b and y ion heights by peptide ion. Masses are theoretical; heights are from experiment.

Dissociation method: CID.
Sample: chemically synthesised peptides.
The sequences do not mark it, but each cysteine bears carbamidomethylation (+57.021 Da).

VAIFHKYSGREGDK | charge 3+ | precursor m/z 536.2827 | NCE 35
[171.113 7] b2;
[284.197 6] b3;
[319.161 3] y3;
[374.683 2] y7++;
[430.245 4] b7++;
[431.265 2] b4;
[448.204 1] y4;
[456.215 12] y8++;
[473.761 12] b8++;
[520.262 8] y9++;
[568.324 4] b5;
[580.322 10] b10++;
[588.791 33] y10++;
[604.305 1] y5;
[644.844 12] b11++;
[661.326 3] y6;
[662.326 68] y11++;
[673.354 2] b12++;
[696.419 6] b6;
[718.868 100] y12++;
[730.868 44] b13++;
[748.358 7] y7;
[754.386 79] y13++;
[911.422 11] y8;
[1039.517 4] y9

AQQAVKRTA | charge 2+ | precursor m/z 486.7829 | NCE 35
[200.103 46] b2;
[328.162 27] b3;
[347.204 52] y3;
[387.235 72] y7++;
[391.735 12] b7++;
[399.199 37] b4;
[442.259 30] b8++;
[451.264 87] y8++;
[475.299 100] y4;
[498.267 12] b5;
[574.367 46] y5;
[626.362 1] b6;
[645.404 83] y6;
[773.463 78] y7;
[782.463 4] b7

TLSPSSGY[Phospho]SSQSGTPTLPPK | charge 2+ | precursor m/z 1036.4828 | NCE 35
[341.218 24] y3;
[454.302 2] y4;
[555.350 1] y5;
[573.288 1] b6;
[652.403 22] y6;
[753.451 3] y7;
[793.859 3] y15++;
[810.472 6] y8;
[837.375 2] y16++;
[873.339 2] b8;
[885.901 100] y17++;
[897.504 12] y9;
[929.417 59] y18++;
[960.371 1] b9;
[985.959 2] y19++;
[1025.563 3] y10;
[1112.595 4] y11;
[1175.462 3] b11;
[1199.627 10] y12;
[1262.494 2] b12;
[1420.563 6] b14;
[1442.656 4] y13;
[1499.678 9] y14;
[1517.616 4] b15;
[1586.710 5] y15;
[1618.663 1] b16;
[1731.747 15] b17;
[1770.795 2] y17

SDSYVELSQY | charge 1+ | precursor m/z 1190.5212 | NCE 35
[397.172 3] y3;
[453.162 2] b4;
[510.256 6] y4;
[552.230 10] b5;
[639.298 21] y5;
[681.273 29] b6;
[738.367 7] y6;
[794.357 100] b7;
[881.389 69] b8;
[901.430 4] y7;
[988.462 4] y8;
[1009.447 88] b9

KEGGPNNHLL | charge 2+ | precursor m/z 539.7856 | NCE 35
[245.186 7] y2;
[258.145 2] b2;
[292.145 2] b6++;
[315.166 1] b3;
[354.195 1] y6++;
[372.188 2] b4;
[382.245 5] y3;
[411.217 2] y8++;
[417.696 31] b8++;
[469.241 1] b5;
[474.238 100] b9++;
[475.738 7] y9++;
[496.288 6] y4;
[583.283 2] b6;
[697.326 5] b7;
[707.383 5] y6;
[764.405 3] y7;
[821.426 18] y8;
[834.385 32] b8;
[947.469 4] b9;
[950.469 20] y9

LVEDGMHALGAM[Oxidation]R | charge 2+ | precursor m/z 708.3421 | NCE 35
[213.160 7] b2;
[322.154 5] y2;
[342.202 4] b3;
[386.200 52] y7++;
[391.679 2] b7++;
[393.191 8] y3;
[450.213 58] y4;
[451.720 9] y8++;
[457.229 15] b4;
[480.231 40] y9++;
[483.739 2] b9++;
[512.250 4] b10++;
[514.251 5] b5;
[537.745 51] y10++;
[547.769 3] b11++;
[563.297 58] y5;
[602.266 100] y11++;
[621.286 5] b12++;
[634.334 77] y6;
[645.291 11] b6;
[651.800 31] y12++;
[771.393 92] y7;
[782.350 50] b7;
[853.387 59] b8;
[902.434 15] y8;
[959.455 59] y9;
[966.471 68] b9;
[1023.493 10] b10;
[1074.482 22] y10;
[1094.530 12] b11;
[1203.525 27] y11;
[1241.565 9] b12

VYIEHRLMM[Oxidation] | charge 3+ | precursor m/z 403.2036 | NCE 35
[166.053 4] y1;
[263.139 14] b2;
[297.094 2] y2;
[352.173 5] y5++;
[416.694 4] y6++;
[456.259 4] b7++;
[473.236 100] y7++;
[521.779 15] b8++;
[554.768 75] y8++;
[566.279 1] y4;
[703.338 2] y5

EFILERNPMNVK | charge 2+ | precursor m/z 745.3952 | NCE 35
[246.181 13] y2;
[277.118 16] b2;
[360.224 21] y3;
[390.202 19] b3;
[394.719 1] b6++;
[429.734 7] y7++;
[451.740 2] b7++;
[491.265 13] y4;
[494.256 6] y8++;
[500.267 11] b8++;
[503.286 12] b4;
[550.798 31] y9++;
[565.787 16] b9++;
[588.317 47] y5;
[607.340 43] y10++;
[622.808 37] b10++;
[632.329 30] b5;
[672.342 31] b11++;
[680.874 100] y11++;
[702.360 39] y6;
[788.430 23] b6;
[858.461 51] y7;
[902.473 73] b7;
[987.504 33] y8;
[999.526 4] b8;
[1100.588 35] y9;
[1130.566 51] b9;
[1213.672 11] y10;
[1244.609 50] b10;
[1343.678 45] b11;
[1360.741 2] y11

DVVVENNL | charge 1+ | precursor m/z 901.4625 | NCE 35
[314.171 16] b3;
[360.188 7] y3;
[413.239 24] b4;
[489.230 32] y4;
[542.282 36] b5;
[588.299 55] y5;
[656.325 34] b6;
[687.367 33] y6;
[770.368 100] b7

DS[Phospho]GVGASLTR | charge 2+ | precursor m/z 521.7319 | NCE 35
[175.119 3] y1;
[276.167 9] y2;
[283.033 2] b2;
[340.054 2] b3;
[389.251 7] y3;
[439.122 45] b4;
[464.218 13] y9++;
[476.283 33] y4;
[496.144 6] b5;
[547.320 9] y5;
[567.181 4] b6;
[604.341 100] y6;
[654.213 1] b7;
[703.410 3] y7;
[760.431 4] y8;
[767.297 2] b8;
[868.345 1] b9

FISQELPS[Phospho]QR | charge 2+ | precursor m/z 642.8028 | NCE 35
[261.160 14] b2;
[303.178 5] y2;
[348.192 5] b3;
[469.211 80] y7++;
[470.176 21] y3;
[476.250 5] b4;
[512.727 23] y8++;
[567.229 100] y4;
[569.269 3] y9++;
[605.293 22] b5;
[680.313 25] y5;
[718.377 72] b6;
[809.355 10] y6;
[815.430 5] b7;
[937.414 2] y7;
[1024.446 36] y8;
[1110.487 1] b9

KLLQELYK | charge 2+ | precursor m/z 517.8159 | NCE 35
[242.186 9] b2;
[276.655 15] y4++;
[310.176 21] y2;
[340.684 3] y5++;
[355.270 9] b3;
[423.260 27] y3;
[444.763 3] b7++;
[453.768 9] y7++;
[483.329 6] b4;
[552.303 12] y4;
[612.372 15] b5;
[680.361 18] y5;
[725.456 21] b6;
[793.445 100] y6;
[888.519 27] b7;
[906.529 94] y7

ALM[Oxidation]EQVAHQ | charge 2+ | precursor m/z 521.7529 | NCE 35
[185.128 6] b2;
[284.135 33] y2;
[332.164 14] b3;
[355.172 37] y3;
[356.175 6] y6++;
[429.692 100] y7++;
[448.718 16] b8++;
[454.241 37] y4;
[461.206 11] b4;
[486.234 14] y8++;
[582.299 17] y5;
[589.265 18] b5;
[688.333 25] b6;
[711.342 52] y6;
[759.371 30] b7;
[858.377 29] y7;
[896.429 17] b8